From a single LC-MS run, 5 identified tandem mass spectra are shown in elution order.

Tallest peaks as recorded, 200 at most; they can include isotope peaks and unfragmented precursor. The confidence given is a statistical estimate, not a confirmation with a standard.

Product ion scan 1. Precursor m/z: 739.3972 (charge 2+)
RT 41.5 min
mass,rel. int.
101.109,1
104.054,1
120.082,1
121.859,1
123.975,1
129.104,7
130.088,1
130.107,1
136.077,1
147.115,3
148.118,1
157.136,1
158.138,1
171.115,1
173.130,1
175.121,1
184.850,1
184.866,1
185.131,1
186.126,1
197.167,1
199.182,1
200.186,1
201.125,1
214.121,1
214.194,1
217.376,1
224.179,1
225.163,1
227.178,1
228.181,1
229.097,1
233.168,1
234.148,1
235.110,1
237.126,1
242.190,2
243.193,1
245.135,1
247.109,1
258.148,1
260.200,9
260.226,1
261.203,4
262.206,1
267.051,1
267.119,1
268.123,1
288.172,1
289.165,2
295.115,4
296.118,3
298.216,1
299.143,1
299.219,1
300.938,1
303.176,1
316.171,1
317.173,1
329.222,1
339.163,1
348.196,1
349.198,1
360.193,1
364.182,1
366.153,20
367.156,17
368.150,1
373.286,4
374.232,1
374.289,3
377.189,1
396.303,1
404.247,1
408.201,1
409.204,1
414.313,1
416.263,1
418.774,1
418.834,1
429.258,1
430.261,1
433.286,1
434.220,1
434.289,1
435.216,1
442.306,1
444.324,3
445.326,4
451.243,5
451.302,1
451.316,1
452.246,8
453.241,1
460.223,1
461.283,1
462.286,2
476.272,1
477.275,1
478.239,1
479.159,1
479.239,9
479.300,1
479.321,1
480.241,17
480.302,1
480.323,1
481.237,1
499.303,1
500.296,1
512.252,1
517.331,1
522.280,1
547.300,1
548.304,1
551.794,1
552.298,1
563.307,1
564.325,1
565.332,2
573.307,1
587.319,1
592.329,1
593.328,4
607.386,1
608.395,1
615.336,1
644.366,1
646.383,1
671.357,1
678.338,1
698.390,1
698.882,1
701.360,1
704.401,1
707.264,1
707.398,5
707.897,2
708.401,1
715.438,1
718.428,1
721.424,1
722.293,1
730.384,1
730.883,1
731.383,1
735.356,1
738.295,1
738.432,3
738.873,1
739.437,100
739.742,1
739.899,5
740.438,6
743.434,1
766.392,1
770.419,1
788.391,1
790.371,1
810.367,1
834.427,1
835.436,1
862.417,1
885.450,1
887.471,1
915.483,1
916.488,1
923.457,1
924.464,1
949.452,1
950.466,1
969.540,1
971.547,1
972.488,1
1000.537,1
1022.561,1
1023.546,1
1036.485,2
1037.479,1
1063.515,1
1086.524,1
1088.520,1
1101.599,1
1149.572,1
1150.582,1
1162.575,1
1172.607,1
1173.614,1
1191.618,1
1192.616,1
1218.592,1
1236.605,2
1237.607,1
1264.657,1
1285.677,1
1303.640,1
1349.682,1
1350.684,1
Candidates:
  KLSISDVGDM[Oxidation]IQR (confidence 0.90)
Calculated monoisotopic mass: 1476.7606 Da
Cleavages seen: 12 of 12
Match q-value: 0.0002
Fragment annotation: 101.109: a1, 104.054: imm. M, 175.121: y1, 214.194: a2, 224.179: b2-H2O, 225.163: b2-NH3, 242.190: b2, 243.193: b2 isotope, 303.176: y2, 329.222: b3, 409.204: y7-NH3++, 414.313: a4, 416.263: y3, 442.306: b4, 499.303: y4-CH4SO, 563.307: y4, 644.366: b6, 671.357: y6-CH4SO, 678.338: y5, 707.398: parent-CH4SO++, 707.897: parent-CH4SO++ isotope, 708.401: parent-CH4SO++ 2nd isotope, 730.384: parent-H2O++, 730.883: parent-H2O++ isotope, 731.383: parent-H2O++ 2nd isotope, 735.356: y6, 743.434: b7, 834.427: y7, 835.436: y7 isotope, 885.450: y8-CH4SO, 915.483: b9, 916.488: b9 isotope, 949.452: y8, 972.488: y9-CH4SO, 1036.485: y9, 1149.572: y10, 1150.582: y10 isotope, 1172.607: y11-CH4SO, 1173.614: y11-CH4SO isotope, 1218.592: y11-H2O, 1236.605: y11, 1237.607: y11 isotope, 1285.677: b12-H2O, 1349.682: y12, 1350.684: y12 isotope

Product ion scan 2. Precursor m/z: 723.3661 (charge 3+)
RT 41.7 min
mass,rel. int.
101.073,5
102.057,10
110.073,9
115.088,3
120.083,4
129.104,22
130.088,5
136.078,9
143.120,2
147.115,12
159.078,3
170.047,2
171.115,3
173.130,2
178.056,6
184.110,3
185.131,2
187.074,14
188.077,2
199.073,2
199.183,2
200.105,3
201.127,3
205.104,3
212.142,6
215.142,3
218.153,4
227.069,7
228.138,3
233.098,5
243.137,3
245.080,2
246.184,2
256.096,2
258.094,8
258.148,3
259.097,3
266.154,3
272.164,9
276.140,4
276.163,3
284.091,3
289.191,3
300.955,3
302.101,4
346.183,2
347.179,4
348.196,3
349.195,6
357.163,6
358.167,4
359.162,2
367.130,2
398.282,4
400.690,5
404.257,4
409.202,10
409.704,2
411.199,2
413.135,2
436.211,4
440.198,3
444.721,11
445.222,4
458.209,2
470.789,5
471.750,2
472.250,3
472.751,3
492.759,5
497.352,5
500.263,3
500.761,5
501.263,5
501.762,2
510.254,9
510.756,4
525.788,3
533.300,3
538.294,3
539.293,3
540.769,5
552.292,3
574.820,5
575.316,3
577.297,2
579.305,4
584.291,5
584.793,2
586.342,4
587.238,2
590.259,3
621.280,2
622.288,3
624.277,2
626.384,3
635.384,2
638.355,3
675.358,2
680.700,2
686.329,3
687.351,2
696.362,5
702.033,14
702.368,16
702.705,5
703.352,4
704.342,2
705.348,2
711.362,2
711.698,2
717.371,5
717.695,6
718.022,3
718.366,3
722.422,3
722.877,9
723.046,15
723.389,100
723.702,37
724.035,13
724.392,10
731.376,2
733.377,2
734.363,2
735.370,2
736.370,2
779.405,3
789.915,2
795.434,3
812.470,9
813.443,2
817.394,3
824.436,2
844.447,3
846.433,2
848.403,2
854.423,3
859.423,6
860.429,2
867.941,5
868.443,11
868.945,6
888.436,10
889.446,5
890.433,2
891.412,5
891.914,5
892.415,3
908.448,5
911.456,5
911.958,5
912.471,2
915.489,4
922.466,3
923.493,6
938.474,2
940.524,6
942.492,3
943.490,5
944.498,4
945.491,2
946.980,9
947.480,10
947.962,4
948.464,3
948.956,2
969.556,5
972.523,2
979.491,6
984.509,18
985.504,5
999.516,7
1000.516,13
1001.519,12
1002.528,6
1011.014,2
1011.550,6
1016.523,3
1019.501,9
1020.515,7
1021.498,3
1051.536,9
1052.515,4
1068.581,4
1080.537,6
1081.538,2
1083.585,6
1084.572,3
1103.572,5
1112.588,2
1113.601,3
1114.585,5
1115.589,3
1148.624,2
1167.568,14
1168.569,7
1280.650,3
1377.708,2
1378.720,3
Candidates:
  M[Oxidation]KANELNALSTAEM[Oxidation]VEKEK (confidence 0.99)
Calculated monoisotopic mass: 2167.0501 Da
Cleavages seen: 15 of 18
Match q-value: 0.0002
Fragment annotation: 102.057: imm. E, 129.104: y1-H2O, 130.088: y1-NH3, 147.115: y1, 212.142: b2-CH4SO, 258.148: y2-H2O, 272.164: int ALS, 276.140: b2, 347.179: b3, 400.690: b7-NH3++, 404.257: y3, 409.202: b7++, 409.704: b7++ isotope, 436.211: b8-NH3++, 444.721: b8++, 445.222: b8++ isotope, 501.263: b9++, 501.762: b9++ isotope, 533.300: y4, 540.769: y9++, 552.292: y10-CH4SO++, 584.291: y10++, 584.793: y10++ isotope, 590.259: b5, 675.358: a6, 686.329: b6-NH3, 702.033: parent-CH4SO+++, 702.368: parent-CH4SO+++ isotope, 702.705: parent-CH4SO+++ 2nd isotope, 703.352: b6, 717.371: parent-H2O+++, 717.695: parent-NH3+++, 733.377: y13++, 779.405: y6, 789.915: y14++, 817.394: b7, 824.436: b8-CH4SO, 844.447: y7-CH4SO, 888.436: b8, 889.446: b8 isotope, 890.433: y7-H2O, 891.412: y7-NH3, 892.415: y7-NH3 isotope, 908.448: y7, 911.456: y16++, 911.958: y16++ isotope, 915.489: y8-CH4SO, 938.474: y17-NH3++, 946.980: y17++, 947.480: y17++ isotope, 979.491: y8, 1011.014: y18++, 1080.537: y9, 1081.538: y9 isotope, 1103.572: y10-CH4SO, 1167.568: y10, 1168.569: y10 isotope, 1280.650: y11

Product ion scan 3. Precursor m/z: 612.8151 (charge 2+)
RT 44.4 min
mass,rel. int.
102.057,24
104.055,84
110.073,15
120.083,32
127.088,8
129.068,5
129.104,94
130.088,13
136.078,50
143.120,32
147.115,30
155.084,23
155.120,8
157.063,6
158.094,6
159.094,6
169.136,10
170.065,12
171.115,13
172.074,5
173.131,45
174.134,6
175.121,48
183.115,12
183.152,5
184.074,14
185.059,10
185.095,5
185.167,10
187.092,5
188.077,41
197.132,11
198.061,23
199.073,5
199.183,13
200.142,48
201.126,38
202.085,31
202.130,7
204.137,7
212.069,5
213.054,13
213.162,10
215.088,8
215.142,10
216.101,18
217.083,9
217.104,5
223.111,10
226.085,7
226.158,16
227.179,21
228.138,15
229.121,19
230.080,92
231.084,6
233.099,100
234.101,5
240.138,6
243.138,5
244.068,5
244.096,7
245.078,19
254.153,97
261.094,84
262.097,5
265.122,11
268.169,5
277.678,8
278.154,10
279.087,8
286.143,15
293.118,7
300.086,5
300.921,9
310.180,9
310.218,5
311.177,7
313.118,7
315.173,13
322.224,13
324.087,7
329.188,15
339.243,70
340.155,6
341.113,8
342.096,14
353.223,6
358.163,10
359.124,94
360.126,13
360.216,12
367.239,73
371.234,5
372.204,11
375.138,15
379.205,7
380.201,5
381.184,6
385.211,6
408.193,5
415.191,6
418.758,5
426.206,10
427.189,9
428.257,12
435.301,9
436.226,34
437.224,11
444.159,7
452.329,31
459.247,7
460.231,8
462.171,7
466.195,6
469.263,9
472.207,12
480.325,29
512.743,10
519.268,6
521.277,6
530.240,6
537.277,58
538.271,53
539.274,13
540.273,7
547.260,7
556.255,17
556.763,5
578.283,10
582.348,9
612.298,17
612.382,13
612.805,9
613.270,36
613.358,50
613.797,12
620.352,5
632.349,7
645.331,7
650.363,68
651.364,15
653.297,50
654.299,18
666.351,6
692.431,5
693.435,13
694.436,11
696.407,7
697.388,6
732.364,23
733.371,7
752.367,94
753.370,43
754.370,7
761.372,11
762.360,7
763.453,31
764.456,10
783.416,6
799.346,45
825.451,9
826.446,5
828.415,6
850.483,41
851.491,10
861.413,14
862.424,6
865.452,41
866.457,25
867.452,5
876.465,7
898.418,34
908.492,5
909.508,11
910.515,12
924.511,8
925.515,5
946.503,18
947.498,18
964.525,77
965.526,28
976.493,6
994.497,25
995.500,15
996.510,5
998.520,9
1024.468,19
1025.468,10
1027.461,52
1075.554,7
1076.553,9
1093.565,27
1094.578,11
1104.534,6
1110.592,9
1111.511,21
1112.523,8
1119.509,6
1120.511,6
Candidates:
  MENSLLTGTMK (confidence 0.90)
Calculated monoisotopic mass: 1223.5890 Da
Cleavages seen: 10 of 10
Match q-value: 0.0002
Fragment annotation: 102.057: imm. E, 104.055: imm. M, 129.104: y1-H2O, 130.088: y1-NH3, 147.115: y1, 233.099: a2, 234.101: a2 isotope, 261.094: b2, 262.097: b2 isotope, 278.154: y2, 315.173: int NSL, 375.138: b3, 379.205: y3, 428.257: int NSLL, 436.226: y4, 444.159: b4-H2O, 462.171: b4, 519.268: y5-H2O, 537.277: y5, 612.805: parent++, 632.349: y6-H2O, 650.363: y6, 651.364: y6 isotope, 763.453: y7, 764.456: y7 isotope, 850.483: y8, 851.491: y8 isotope, 964.525: y9, 965.526: y9 isotope, 1075.554: y10-H2O, 1076.553: y10-NH3, 1093.565: y10, 1094.578: y10 isotope
Apparently also in the isolation window: NDEIVDTFDR/2 at m/z 612.29, with 175.121: y1, 230.080: b2, 359.124: b3, 472.207: b4, 538.271: y4, 653.297: y5, 752.367: y6, 865.452: y7, 994.497: y8

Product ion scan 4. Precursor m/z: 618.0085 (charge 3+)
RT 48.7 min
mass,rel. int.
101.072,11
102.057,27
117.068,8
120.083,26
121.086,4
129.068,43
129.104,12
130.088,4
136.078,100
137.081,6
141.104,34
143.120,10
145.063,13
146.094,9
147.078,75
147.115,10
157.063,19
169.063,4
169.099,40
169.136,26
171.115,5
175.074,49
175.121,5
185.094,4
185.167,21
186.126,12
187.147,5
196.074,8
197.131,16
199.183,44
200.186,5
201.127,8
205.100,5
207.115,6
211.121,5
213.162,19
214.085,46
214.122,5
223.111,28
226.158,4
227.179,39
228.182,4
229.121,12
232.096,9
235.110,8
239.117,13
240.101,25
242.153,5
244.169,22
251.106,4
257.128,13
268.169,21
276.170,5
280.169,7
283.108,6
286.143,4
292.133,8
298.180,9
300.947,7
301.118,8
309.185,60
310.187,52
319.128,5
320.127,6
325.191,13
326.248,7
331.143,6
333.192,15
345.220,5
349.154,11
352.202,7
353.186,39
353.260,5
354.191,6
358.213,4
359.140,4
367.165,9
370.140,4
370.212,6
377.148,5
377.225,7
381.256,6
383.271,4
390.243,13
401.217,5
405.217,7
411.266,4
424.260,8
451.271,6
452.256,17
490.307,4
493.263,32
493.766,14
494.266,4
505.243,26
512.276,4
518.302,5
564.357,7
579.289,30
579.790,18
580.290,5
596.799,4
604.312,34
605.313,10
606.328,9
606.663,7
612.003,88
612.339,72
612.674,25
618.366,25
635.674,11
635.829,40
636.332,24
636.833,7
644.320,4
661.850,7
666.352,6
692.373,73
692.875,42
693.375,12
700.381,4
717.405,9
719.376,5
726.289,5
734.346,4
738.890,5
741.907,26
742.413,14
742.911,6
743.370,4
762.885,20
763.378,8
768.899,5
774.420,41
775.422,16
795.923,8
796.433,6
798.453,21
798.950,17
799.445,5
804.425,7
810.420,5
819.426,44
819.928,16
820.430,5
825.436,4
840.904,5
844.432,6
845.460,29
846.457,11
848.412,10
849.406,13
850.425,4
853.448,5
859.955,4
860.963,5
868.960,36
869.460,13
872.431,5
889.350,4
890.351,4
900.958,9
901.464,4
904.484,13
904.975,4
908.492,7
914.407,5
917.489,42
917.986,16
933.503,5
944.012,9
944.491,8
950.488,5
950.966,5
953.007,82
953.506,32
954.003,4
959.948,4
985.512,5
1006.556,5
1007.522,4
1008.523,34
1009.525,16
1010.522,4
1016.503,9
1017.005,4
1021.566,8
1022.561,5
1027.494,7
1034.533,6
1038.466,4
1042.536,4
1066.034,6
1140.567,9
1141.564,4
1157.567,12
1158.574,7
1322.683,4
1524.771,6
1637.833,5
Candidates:
  QQLVLIGDLGDRGENPK (confidence 0.99)
Calculated monoisotopic mass: 1850.9850 Da
Cleavages seen: 11 of 16
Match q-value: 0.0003
Fragment annotation: 101.072: a1, 102.057: imm. E, 129.104: y1-H2O, 130.088: y1-NH3, 147.115: y1, 226.158: y2-H2O, 239.117: b2-H2O, 240.101: b2-NH3, 244.169: y2, 257.128: b2, 283.108: int GEN-H2O, 286.143: int IGD, 301.118: int GEN, 326.248: int LVL, 352.202: b3-H2O, 353.186: b3-NH3, 354.191: b3-NH3 isotope, 358.213: y3, 370.212: b3, 383.271: int VLIG, 451.271: b4-H2O, 452.256: b4-NH3, 493.263: y9++, 493.766: y9++ isotope, 494.266: y9++ 2nd isotope, 564.357: b5-H2O, 579.289: y11++, 579.790: y11++ isotope, 580.290: y11++ 2nd isotope, 612.003: parent-H2O+++, 612.339: parent-H2O+++ isotope, 612.674: parent-H2O+++ 2nd isotope, 635.829: y12++, 636.332: y12++ isotope, 636.833: y12++ 2nd isotope, 692.373: y13++, 692.875: y13++ isotope, 693.375: y13++ 2nd isotope, 700.381: y6, 741.907: y14++, 742.413: y14++ isotope, 742.911: y14++ 2nd isotope, 795.923: b15-H2O++, 798.453: y15++, 798.950: y15++ isotope, 799.445: y15++ 2nd isotope, 872.431: y8, 985.512: y9, 1157.567: y11, 1158.574: y11 isotope

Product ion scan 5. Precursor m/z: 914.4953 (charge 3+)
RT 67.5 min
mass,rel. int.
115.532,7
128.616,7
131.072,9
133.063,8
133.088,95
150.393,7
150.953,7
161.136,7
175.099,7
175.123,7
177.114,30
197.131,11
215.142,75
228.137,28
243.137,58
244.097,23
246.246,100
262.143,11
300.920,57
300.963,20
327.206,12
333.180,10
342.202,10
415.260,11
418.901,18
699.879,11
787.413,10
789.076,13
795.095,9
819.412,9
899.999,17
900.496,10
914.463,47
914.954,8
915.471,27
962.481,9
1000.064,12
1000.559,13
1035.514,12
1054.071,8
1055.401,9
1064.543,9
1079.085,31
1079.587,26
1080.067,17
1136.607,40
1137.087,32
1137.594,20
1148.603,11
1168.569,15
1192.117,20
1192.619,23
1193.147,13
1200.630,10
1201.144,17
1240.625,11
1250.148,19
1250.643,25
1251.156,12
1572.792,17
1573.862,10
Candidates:
  EIVQDGTSILISSHLLSEMELLADK (confidence 0.90)
Calculated monoisotopic mass: 2740.4205 Da
Cleavages seen: 12 of 24
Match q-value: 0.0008
Fragment annotation: 215.142: a2, 243.137: b2, 262.143: y2, 333.180: y3, 342.202: b3, 415.260: int TSIL, 699.879: y12++, 899.999: y16++, 900.496: y16++ isotope, 1000.064: y18++, 1000.559: y18++ isotope, 1035.514: y9, 1079.085: y20++, 1079.587: y20++ isotope, 1136.607: y21++, 1148.603: y10, 1192.117: y22-NH3++, 1192.619: y22-NH3++ isotope, 1200.630: y22++, 1250.148: y23++, 1250.643: y23++ isotope, 1251.156: y23++ 2nd isotope, 1572.792: y14

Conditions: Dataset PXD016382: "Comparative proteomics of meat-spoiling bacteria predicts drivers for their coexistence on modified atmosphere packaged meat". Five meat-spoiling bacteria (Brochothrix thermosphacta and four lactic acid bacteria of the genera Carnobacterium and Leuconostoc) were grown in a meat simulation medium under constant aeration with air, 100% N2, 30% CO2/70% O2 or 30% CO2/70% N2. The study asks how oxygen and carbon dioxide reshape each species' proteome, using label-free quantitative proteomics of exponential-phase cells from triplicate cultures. Sample conditions: material: bacterial cells; medium: meat simulation medium; time: exponential growth phase. Protease: trypsin. For these measurements the instrument was Q Exactive HF-X and fragmentation was done by HCD.